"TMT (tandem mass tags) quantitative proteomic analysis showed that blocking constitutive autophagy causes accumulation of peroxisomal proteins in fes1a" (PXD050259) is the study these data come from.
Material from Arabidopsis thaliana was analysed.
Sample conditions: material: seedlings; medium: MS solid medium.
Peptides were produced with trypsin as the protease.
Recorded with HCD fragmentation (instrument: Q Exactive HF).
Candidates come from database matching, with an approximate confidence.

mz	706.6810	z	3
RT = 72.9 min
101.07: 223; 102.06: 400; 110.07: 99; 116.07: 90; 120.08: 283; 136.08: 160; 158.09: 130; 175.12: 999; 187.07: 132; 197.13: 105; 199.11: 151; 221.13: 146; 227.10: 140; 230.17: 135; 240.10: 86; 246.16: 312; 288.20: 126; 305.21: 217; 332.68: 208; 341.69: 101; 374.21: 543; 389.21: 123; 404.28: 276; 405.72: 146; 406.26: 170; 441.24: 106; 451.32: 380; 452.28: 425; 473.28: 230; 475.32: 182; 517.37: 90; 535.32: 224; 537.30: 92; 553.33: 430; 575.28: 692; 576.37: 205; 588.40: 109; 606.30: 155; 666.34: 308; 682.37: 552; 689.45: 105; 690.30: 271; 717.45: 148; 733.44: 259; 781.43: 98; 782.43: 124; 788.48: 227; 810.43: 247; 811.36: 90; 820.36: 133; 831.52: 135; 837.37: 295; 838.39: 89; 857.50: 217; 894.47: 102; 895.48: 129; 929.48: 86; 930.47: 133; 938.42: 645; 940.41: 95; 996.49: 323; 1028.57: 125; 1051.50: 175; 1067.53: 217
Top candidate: [TMTpro]-FTEQADAITFDGEVDR 99%
Elemental formula: C86[13C]7H141N21[15N]2O33; Theoretical neutral mass: 2117.0238 Da; Precursor mass error: -1.2 ppm; Share of listed intensity explained: 49%; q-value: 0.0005; Order taken from the database: A5-D6, G12-E13, V14-D15
Fragment annotation: y1 (175.12), y5 (575.28), y8 (938.42), b3 (682.37), b2 (553.33), b1 (452.28), immonium E (102.06), b6 (996.49), y7 (837.37), immonium F (120.08), y6 (690.30), b4 (810.43), b2-H2O (535.32), immonium Q (101.07), b7 (1067.53), cleaved tag (305.21), y9 (1051.50), internal-AD (187.07), y1-NH3 (158.09), y3 (389.21)